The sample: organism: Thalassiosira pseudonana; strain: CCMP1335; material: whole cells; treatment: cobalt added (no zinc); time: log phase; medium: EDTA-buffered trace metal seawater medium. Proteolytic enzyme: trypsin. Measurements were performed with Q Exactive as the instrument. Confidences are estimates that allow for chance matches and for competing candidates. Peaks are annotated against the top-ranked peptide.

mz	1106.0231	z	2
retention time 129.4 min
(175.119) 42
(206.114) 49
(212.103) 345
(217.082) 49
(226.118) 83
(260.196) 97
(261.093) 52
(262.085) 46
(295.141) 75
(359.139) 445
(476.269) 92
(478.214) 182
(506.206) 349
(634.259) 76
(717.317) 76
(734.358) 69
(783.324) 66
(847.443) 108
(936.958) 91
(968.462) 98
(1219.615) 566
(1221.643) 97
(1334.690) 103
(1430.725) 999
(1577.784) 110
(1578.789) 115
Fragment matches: 212.103 = internal-PN, 217.082 = internal-ES, 226.118 = internal-PQ, 260.196 = y2, 262.085 = internal-NM[Oxidation], 359.139 = internal-PNM[Oxidation], 476.269 = y4, 506.206 = internal-FPNM[Oxidation], 634.259 = b6, 717.317 = y6-NH3, 734.358 = y6, 847.443 = y7, 968.462 = y16++, 1219.615 = y10, 1430.725 = y12, 1577.784 = y13, 1578.789 = y13 iso1
Putative peptide: GAFPNM[Oxidation]FPNPQFLEESEIK
Est. probability: 0.90
Modifications: oxidation on M6; Calculated mass: 2210.0354 Da; Cleavages seen: 8 of 18; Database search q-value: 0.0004; Source protein: Fucoxanthin chlorophyll a/c light-harvesting protein (Lhcr10, B8C2Y4); Precursor neutral mass: 2210.032 Da; Order not fixed by the main ion series: G1-F3, P4-M6, P8-N9, P10-F12, S16-E17, I18-K19